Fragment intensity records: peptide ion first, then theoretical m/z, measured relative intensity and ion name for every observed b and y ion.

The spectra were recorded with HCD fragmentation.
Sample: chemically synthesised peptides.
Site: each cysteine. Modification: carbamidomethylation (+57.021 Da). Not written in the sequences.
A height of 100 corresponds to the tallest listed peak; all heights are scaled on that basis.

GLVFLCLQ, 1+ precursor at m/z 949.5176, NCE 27
• 690.364 ... 100.00% b6
• 420.191 ... 96.00% y3
• 530.334 ... 68.99% b5
• 533.275 ... 60.99% y4
• 803.448 ... 58.98% b7
• 270.181 ... 56.98% b3
• 417.250 ... 56.98% b4
• 260.160 ... 48.00% y2
• 147.076 ... 41.99% y1

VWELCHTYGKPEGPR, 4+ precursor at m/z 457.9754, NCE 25
• 515.249 ... 100.00% y13 3+
• 577.275 ... 96.92% y14 3+
• 555.289 ... 40.82% y5
• 278.148 ... 29.59% y5 2+
• 458.236 ... 24.49% y4
• 707.848 ... 22.45% y12 2+
• 286.155 ... 21.42% b2
• 472.235 ... 19.38% y12 3+
• 651.306 ... 17.35% y11 2+
• 502.762 ... 11.22% y9 2+
• 571.291 ... 11.22% y10 2+
• 772.370 ... 10.21% y13 2+
• 434.540 ... 8.16% y11 3+
• 452.238 ... 7.14% y8 2+
• 329.193 ... 6.12% y3
• 381.196 ... 3.06% y10 3+
• 342.195 ... 2.04% y6 2+
• 370.706 ... 2.04% y7 2+
• 415.198 ... 2.04% b3
• 740.405 ... 2.04% y7
• 903.468 ... 2.04% y8
• 272.172 ... 1.02% y2

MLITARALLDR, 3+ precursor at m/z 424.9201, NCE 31
• 514.814 ... 100.00% y9 2+
• 571.356 ... 60.01% y10 2+
• 458.272 ... 28.00% y8 2+
• 175.119 ... 23.00% y1
• 294.179 ... 12.00% y5 2+
• 245.132 ... 9.00% b2
• 407.748 ... 5.00% y7 2+
• 587.351 ... 4.00% y5
• 516.314 ... 3.00% y4
• 403.230 ... 2.00% y3

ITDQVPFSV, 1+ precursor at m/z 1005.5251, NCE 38
• 215.139 ... 100.00% b2
• 449.239 ... 38.99% y4
• 330.166 ... 31.01% b3
• 458.225 ... 30.00% b4
• 205.118 ... 22.00% y2
• 352.187 ... 18.01% y3
• 557.293 ... 6.00% b5
• 118.086 ... 3.00% y1
• 548.308 ... 3.00% y5

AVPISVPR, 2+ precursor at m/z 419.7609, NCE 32
• 458.272 ... 100.00% y4
• 571.356 ... 39.99% y5
• 668.409 ... 37.99% y6
• 334.708 ... 21.00% y6 2+
• 175.119 ... 11.00% y1
• 272.172 ... 8.00% y2
• 171.113 ... 5.00% b2
• 371.240 ... 4.00% y3

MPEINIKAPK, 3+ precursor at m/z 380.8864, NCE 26
• 505.306 ... 100.00% y9 2+
• 783.509 ... 27.00% y7
• 244.166 ... 26.00% y2
• 670.425 ... 20.00% y6
• 315.203 ... 15.00% y3
• 912.551 ... 15.00% y8
• 443.298 ... 10.00% y4
• 456.779 ... 9.00% y8 2+
• 147.113 ... 8.00% y1
• 392.258 ... 6.00% y7 2+
• 556.382 ... 5.00% y5
• 335.716 ... 1.00% y6 2+
• 585.270 ... 1.00% b5

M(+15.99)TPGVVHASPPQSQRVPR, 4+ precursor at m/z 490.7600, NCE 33
• 611.836 ... 100.00% y11 2+
• 571.317 ... 96.00% y16 3+
• 680.366 ... 81.98% y12 2+
• 576.318 ... 62.01% y10 2+
• 532.802 ... 52.98% y9 2+
• 453.913 ... 38.99% y12 3+
• 538.966 ... 34.01% y15 3+
• 729.900 ... 26.00% y13 2+
• 484.275 ... 15.00% y8 2+
• 249.090 ... 14.00% b2
• 807.945 ... 9.00% y15 2+
• 486.936 ... 8.00% y13 3+
• 175.119 ... 7.00% y1
• 355.537 ... 5.00% y9 3+
• 604.999 ... 5.00% y17 3+
• 779.434 ... 5.00% y14 2+
• 272.172 ... 4.00% y2
• 519.958 ... 4.00% y14 3+
• 186.124 ... 2.00% y3 2+
• 1064.596 ... 2.00% y9
• 1151.628 ... 2.00% y10

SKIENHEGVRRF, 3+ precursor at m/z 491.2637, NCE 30
• 628.828 ... 100.00% y10 2+
• 572.286 ... 38.99% y9 2+
• 216.134 ... 13.00% b2
• 507.765 ... 13.00% y8 2+
• 329.218 ... 5.00% b3
• 317.693 ... 4.00% y5 2+
• 450.744 ... 4.00% y7 2+
• 166.086 ... 2.00% y1
• 692.876 ... 2.00% y11 2+

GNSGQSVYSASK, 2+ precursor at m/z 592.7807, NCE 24
• 741.378 ... 100.00% y7
• 555.277 ... 73.68% y5
• 926.458 ... 57.91% y9
• 1013.490 ... 52.64% y10
• 172.072 ... 36.84% b2
• 392.214 ... 36.84% y4
• 507.249 ... 31.57% y10 2+
• 869.436 ... 31.57% y8
• 654.346 ... 26.32% y6
• 147.113 ... 21.06% y1
• 234.145 ... 21.06% y2
• 259.104 ... 15.78% b3
• 305.182 ... 10.53% y3
• 444.184 ... 10.53% b5
• 463.733 ... 5.26% y9 2+
• 564.270 ... 5.26% y11 2+

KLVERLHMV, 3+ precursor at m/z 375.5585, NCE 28
• 438.774 ... 100.00% b7 2+
• 498.787 ... 62.01% y8 2+
• 784.413 ... 34.01% y6
• 249.127 ... 33.01% y2
• 442.245 ... 33.01% y7 2+
• 118.086 ... 17.00% y1
• 883.482 ... 10.00% y7
• 504.295 ... 9.00% b8 2+
• 392.710 ... 8.00% y6 2+
• 386.186 ... 5.00% y3
• 655.371 ... 4.00% y5
• 626.398 ... 3.00% b5
• 876.541 ... 3.00% b7
• 242.186 ... 2.00% b2
• 313.703 ... 2.00% b5 2+
• 328.189 ... 2.00% y5 2+

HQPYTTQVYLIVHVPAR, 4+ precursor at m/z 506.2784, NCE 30
• 579.336 ... 100.00% y5
• 266.125 ... 92.97% b2
• 534.322 ... 91.21% y9 2+
• 678.405 ... 84.23% y6
• 343.209 ... 80.71% y3
• 442.277 ... 59.67% y4
• 791.489 ... 50.88% y7
• 583.856 ... 43.85% y10 2+
• 452.790 ... 40.36% y8 2+
• 396.248 ... 36.84% y7 2+
• 526.241 ... 31.57% b4
• 175.119 ... 29.83% y1
• 339.706 ... 29.83% y6 2+
• 856.395 ... 29.83% b7
• 627.289 ... 24.56% b5
• 290.172 ... 22.80% y5 2+
• 904.573 ... 21.06% y8
• 1067.636 ... 21.06% y9
• 647.885 ... 17.54% y11 2+
• 314.148 ... 15.78% b5 2+
• 728.336 ... 7.02% b6
• 363.178 ... 5.26% b3

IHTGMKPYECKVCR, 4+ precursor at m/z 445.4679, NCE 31
• 556.255 ... 100.00% y8 2+
• 251.150 ... 36.01% b2
• 371.172 ... 35.01% y8 3+
• 434.218 ... 33.01% y3
• 507.728 ... 29.00% y7 2+
• 510.240 ... 29.00% y12 3+
• 335.150 ... 22.00% y2
• 361.675 ... 21.00% y5 2+
• 555.927 ... 18.01% y13 3+
• 722.344 ... 13.00% y5
• 851.386 ... 13.00% y6
• 562.313 ... 11.00% y4
• 620.302 ... 10.00% y9 2+
• 175.119 ... 8.00% y1
• 1111.502 ... 8.00% y8
• 426.197 ... 7.00% y6 2+
• 714.333 ... 7.00% y11 2+
• 1014.450 ... 7.00% y7
• 409.219 ... 6.00% b4
• 476.558 ... 6.00% y11 3+
• 540.260 ... 6.00% b5
• 352.198 ... 5.00% b3
• 764.857 ... 4.00% y12 2+
• 217.613 ... 3.00% y3 2+
• 281.660 ... 3.00% y4 2+
• 685.823 ... 2.00% y10 2+
• 413.871 ... 1.00% y9 3+
• 457.551 ... 1.00% y10 3+
• 529.260 ... 1.00% b9 2+
• 668.355 ... 1.00% b6